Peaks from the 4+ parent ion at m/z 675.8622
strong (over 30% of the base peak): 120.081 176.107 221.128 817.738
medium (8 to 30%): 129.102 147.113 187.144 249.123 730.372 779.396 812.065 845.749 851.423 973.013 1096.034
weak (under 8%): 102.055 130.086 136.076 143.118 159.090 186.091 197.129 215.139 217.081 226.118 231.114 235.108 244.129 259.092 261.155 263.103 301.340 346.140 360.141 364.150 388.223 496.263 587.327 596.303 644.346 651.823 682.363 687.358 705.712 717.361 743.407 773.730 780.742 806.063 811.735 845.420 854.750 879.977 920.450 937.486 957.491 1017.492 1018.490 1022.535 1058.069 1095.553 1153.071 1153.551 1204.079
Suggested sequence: LTEELAVAN(deam)NRIITLQEEMERVK, 80% or LTEELAVANN(deam)RIITLQEEMERVK, 5%
Taxon: Mus musculus
Measured neutral mass: 2699.420 Da
Peak annotations, taking the likeliest candidate:
y1-H2O 129.102
y1 147.113
y16^2+ 973.013
a2 187.144
b2 215.139
y14^2+ 879.977
y1-NH3 130.086
imm E 102.055
y17^2+ 1022.535
y15^2+ 937.486
y18^2+ 1058.069
b2-H2O 197.129
y18^3+ 705.712
y7 920.450
y19^3+ 743.407

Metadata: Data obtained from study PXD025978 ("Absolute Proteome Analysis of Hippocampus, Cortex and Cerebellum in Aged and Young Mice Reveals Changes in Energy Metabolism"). Material from Mus musculus was analysed. Sample details: strain: C57BL/10J; extract: SDS lysate, MED FASP LysC and trypsin digest. Digestion of the proteins employed trypsin. Precursors were fragmented using HCD; instrument: Q Exactive HF.